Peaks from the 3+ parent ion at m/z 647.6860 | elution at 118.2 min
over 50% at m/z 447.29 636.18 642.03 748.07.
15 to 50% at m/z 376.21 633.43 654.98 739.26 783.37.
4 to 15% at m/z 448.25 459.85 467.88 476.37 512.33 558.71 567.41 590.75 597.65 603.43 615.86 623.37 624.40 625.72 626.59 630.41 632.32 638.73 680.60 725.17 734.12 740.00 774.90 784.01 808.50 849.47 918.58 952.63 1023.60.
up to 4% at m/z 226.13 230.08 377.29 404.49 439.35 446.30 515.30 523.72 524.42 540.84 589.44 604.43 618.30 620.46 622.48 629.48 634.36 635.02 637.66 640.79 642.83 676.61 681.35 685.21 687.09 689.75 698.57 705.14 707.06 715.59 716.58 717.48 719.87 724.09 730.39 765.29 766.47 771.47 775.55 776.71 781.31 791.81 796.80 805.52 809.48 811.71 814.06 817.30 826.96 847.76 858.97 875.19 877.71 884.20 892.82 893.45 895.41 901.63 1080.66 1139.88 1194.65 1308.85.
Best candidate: (+229.16)-FVFGQSGAGNNWAK(+229.16)
Estimated confidence: 0.99
Chemical formula: C84[13C]8H135N21[15N]2O23
Monoisotopic mass: 1940.0310 Da
Explained intensity: 57%
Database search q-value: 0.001
Observed mass: 1940.036 Da
Assignments: {"y1": 376.21, "y2": 447.29, "y3": 633.43, "y6": 918.58, "y9(2+)": 567.41, "b2": 476.37, "b3": 623.37, "b5": 808.50, "b7": 952.63, "b8": 1023.60, "b8(2+)": 512.33, "b9": 1080.66, "b9(2+)": 540.84, "b10": 1194.65, "b11(2+)": 654.98, "b12(2+)": 748.07, "y4-NH3": 730.39, "b7-H2O(2+)": 467.88, "b12-H2O(2+) or b12-NH3(2+)": 739.26, "b13(2+) or y13(2+)": 783.37, "p-H2O(3+)": 642.03, "b3 13C": 624.40, "y3 13C": 634.36, "b5 13C": 809.48}

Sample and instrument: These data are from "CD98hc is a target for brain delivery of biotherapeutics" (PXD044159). The specimen is from Homo sapiens. Proteins were cut into peptides with trypsin. Spectra were acquired by CID fragmentation; the instrument was Orbitrap Fusion. MS2 resolution: low (0.5 m/z tolerance).